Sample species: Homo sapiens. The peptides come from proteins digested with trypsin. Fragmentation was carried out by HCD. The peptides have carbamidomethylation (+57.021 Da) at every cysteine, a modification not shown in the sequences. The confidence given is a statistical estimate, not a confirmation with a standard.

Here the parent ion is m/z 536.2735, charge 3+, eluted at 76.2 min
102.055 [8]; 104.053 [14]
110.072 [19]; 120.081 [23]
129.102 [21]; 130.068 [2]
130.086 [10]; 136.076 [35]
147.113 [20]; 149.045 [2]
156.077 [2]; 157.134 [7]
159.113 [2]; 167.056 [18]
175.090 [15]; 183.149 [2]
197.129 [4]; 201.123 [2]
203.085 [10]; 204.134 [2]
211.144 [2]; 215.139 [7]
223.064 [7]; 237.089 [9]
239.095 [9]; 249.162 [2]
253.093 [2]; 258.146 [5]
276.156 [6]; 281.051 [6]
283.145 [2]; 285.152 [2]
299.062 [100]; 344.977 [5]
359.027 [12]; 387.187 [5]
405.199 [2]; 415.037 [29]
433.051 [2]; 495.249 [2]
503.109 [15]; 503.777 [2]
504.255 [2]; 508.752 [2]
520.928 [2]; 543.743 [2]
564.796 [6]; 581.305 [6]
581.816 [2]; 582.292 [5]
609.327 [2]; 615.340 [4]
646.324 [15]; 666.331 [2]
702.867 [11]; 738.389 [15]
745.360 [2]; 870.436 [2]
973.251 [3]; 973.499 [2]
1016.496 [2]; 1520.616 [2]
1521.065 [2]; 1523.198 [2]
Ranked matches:
  MAIYGYRHPLEEK, probability 99%
Formula: C73H111N19O20S
Calculated mass: 1605.7973 Da
Precursor mass error: +0.8 ppm
Bond coverage: 8 of 12
Protein match: ATP-binding cassette sub-family C member 3 (ABCC3, O15438)
Position in protein: 226-238
Taxon: Homo sapiens
Measured neutral mass: 1605.799 Da
Order taken from the database: G5-H8, P9-L10
Fragment ions:
y1 147.113
y2 276.156
y3 405.199
y5 615.340
y9^2 564.796
y10^2 646.324
y11^2 702.867
y12^2 738.389
b2 203.085
b11^2 666.331
y1-H2O 129.102
y1-NH3 130.086
y2-H2O 258.146
y2-NH3^2 130.068
y3-H2O 387.187
a2 175.090
immonium E 102.055
immonium M 104.053
immonium H 110.072
immonium Y 136.076